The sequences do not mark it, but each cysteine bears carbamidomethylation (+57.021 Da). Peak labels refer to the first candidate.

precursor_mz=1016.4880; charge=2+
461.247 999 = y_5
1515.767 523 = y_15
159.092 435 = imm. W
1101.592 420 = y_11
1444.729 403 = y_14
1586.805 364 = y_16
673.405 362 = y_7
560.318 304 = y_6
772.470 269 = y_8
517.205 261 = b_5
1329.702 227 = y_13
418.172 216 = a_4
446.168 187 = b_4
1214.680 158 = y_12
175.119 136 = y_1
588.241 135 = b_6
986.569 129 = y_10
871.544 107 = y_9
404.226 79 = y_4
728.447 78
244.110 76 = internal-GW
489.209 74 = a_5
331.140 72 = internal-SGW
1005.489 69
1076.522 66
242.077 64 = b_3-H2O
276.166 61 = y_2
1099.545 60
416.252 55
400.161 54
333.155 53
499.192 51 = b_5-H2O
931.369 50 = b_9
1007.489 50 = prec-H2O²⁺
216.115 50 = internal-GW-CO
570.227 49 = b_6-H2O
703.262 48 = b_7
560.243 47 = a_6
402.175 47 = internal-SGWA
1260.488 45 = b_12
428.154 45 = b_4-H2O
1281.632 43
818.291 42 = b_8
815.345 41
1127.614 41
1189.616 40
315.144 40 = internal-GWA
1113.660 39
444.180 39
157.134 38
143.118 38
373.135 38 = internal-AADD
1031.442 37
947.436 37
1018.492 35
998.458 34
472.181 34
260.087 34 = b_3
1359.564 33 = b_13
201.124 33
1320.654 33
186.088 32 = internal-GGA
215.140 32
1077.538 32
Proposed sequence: DSGWAADDIDDVVLVGGATR (99%)
Modifications: none
Precursor mass error: +3.4 ppm
Bond coverage: 16 of 19
Order not fixed by the main ion series: D1-G3, G17-A18

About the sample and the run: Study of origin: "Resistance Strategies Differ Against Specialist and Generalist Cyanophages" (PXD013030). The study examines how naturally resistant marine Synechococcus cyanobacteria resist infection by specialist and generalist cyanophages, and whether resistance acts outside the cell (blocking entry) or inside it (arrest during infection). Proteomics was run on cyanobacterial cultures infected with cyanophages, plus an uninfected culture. Sample conditions: organism: Synechococcus; treatment: cyanophage infection. Digestion of the proteins employed trypsin. The instrument was Q Exactive, and the fragmentation method was HCD.